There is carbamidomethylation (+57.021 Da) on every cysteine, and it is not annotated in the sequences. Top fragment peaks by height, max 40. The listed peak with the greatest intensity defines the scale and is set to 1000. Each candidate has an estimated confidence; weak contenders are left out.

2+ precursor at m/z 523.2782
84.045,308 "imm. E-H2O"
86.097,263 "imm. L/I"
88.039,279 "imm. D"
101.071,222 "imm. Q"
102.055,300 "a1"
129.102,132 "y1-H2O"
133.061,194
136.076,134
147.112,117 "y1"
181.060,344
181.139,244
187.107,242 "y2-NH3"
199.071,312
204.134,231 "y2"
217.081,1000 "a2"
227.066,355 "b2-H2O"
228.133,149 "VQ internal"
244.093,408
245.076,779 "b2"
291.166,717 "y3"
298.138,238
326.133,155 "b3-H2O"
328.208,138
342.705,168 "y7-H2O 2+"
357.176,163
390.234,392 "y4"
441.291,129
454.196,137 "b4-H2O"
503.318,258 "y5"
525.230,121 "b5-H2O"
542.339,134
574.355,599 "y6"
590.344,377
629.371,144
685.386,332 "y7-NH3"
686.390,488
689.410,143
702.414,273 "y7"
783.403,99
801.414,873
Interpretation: EDVQALVSGK [0.99]
PTMs: none
Chemical formula: C44H76N12O17
Theoretical neutral mass: 1044.5451 Da
Intensity explained: 62%
Protein: 26S proteasome non-ATPase regulatory subunit 11 (PSMD11, O00231)
Neutral mass: 1044.542 Da
Residues whose order the peaks leave open: E1-D2

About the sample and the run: The biological material was derived from Homo sapiens. Sample details: strain: HCA2-hTert; material: primary fibroblasts; genotype: wild type; treatment: heavy SILAC labeling (13C6 Arg, 13C6 Lys); time: 4 days of labeling; medium: SILAC MEM with 15% dialyzed FBS; setting: confluent quiescent culture; fraction: 2. Fragmentation technique: HCD.